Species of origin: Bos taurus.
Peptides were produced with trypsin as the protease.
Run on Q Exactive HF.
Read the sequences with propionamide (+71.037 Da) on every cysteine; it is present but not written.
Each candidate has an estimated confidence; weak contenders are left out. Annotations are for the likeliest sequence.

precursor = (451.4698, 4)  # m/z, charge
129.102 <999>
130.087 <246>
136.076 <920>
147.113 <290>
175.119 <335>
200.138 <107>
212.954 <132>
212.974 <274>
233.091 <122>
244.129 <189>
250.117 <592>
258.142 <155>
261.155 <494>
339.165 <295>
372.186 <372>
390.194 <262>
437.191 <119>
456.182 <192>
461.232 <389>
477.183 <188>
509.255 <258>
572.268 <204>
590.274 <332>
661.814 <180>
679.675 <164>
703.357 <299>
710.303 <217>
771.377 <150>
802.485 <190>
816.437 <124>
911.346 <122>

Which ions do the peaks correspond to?
* 147.113 = y1 +K
* 261.155 = y2 +N
* 390.194 = y3 +E
* 461.232 = y4 +A
* 590.274 = y5 +E
* 703.357 = y6 +L
* 816.437 = y7 +I
* 509.255 = y13 3+
* 129.102 = y1-H2O
* 130.087 = y1-NH3
* 244.129 = y2-NH3
* 372.186 = y3-H2O
* 572.268 = y5-H2O
* 661.814 = y11-H2O 2+
* 250.117 = a2
* 258.142 = internal-KE
* 136.076 = imm(Y)

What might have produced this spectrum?
#1 NYGKEEEHILEAENK | 0.99

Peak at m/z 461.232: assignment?
m/z 461.232, ion y4, the last 4 residues (AENK), charge 1+.